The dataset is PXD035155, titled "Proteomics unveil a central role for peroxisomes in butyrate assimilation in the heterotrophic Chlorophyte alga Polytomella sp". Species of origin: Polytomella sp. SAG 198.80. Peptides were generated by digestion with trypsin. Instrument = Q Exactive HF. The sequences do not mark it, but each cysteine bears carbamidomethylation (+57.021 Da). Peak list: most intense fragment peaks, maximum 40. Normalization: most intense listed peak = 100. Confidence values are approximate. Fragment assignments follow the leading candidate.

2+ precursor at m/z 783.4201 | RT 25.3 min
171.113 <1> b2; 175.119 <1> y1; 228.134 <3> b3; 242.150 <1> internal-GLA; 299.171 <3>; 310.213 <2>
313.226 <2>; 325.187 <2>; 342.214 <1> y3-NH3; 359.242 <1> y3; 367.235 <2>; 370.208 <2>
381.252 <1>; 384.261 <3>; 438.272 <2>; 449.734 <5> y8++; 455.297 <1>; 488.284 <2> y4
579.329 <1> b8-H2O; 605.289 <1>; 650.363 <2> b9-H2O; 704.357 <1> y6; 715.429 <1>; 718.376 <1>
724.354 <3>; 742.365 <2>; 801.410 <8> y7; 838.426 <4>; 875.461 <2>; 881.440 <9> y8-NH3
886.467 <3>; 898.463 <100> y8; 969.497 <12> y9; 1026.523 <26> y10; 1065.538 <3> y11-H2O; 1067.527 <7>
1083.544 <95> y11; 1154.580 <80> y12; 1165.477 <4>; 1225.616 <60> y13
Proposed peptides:
1. GLGLAAGGAPPSEEALR (confidence 0.99)
PTMs: none; Mass error: +3.0 ppm; Explained intensity: 90%